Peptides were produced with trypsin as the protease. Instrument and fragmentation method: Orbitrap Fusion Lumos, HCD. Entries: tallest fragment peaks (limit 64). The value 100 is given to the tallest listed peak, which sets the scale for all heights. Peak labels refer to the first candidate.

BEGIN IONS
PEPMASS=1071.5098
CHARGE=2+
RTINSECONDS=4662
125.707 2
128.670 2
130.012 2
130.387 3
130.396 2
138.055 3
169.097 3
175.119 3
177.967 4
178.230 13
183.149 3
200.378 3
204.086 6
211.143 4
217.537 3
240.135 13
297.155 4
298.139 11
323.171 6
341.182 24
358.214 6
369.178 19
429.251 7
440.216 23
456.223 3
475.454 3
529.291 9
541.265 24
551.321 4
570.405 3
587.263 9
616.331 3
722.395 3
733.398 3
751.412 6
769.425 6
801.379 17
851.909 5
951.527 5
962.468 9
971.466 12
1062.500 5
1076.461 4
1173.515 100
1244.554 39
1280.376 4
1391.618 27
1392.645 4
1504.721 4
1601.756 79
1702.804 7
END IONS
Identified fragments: y1 = 175.119 | y4 = 529.291 | y5 = 616.331 | y9 = 1076.461 | y10 = 1173.515 | y10(2+) = 587.263 | y11 = 1244.554 | y12 = 1391.618 | y13 = 1504.721 | y14 = 1601.756 | y14(2+) = 801.379 | y15 = 1702.804 | y15(2+) = 851.909 | y18(2+) = 971.466 | b3 = 298.139 | b4 = 369.178 | b5 = 440.216 | b6 = 541.265 | b8 = 751.412 | y18-H2O(2+) = 962.468 | b8-H2O = 733.398 | a4 = 341.182 | precursor-H2O(2+) = 1062.500 | AP internal = 169.097 | PI-CO internal = 183.149 | PI internal = 211.143 | APA internal = 240.135 | PIF internal = 358.214 | PIFA internal = 429.251 | PAATPI internal = 551.321
Likeliest peptide: [+42.0106]-SAPAATPIFAPGENC[+57.0215]SPAWR, 0.99
Mods: acetylation on the N-terminus and carbamidomethylation on C15
Chemical formula: C95H140N26O29S
Calculated mass: 2141.0000 Da
Mass error: +2.3 ppm
Bonds covered: 13 of 19
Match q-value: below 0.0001
Neutral mass: 2141.005 Da